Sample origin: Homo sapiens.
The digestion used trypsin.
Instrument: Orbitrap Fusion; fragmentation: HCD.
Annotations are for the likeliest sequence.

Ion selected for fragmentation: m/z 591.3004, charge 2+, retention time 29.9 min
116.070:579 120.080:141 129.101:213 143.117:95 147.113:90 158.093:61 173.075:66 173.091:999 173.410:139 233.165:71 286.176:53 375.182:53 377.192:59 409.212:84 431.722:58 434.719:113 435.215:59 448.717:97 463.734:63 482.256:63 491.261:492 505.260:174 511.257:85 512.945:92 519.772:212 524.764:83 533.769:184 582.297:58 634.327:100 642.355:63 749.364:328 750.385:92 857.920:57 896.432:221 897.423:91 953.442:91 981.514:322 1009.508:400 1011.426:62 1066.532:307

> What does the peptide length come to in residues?
It contains 10 residues.

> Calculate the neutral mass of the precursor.
1180.586 Da, the result of (m/z minus 1.00728) times 2.

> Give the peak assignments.
y_1 116.070
F immonium 120.080
y_2 173.091
y_3 286.176
b_6²⁺ 375.182
b_3 377.192
b_7²⁺ 448.717
b_8²⁺ 505.260
b_9-H2O²⁺ 524.764
b_9²⁺ 533.769
p-H2O²⁺ 582.297
b_5 634.327
b_6 749.364
b_7 896.432
a_8 981.514
b_8 1009.508
b_9 1066.532

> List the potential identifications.
GYRKEDFLGP
Reliability: 99%

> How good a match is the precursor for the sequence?
Error in ppm: -1.2 (calculated m/z 591.3011).

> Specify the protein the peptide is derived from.
Plakophilin-3 (PKP3, Q9Y446), residues 788 to 797.

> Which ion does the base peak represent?
The peak at m/z 173.091 is assigned to y_2, which represents the last 2 residues (GP), charge 1+.

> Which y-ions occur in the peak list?
y1, y2 and y3.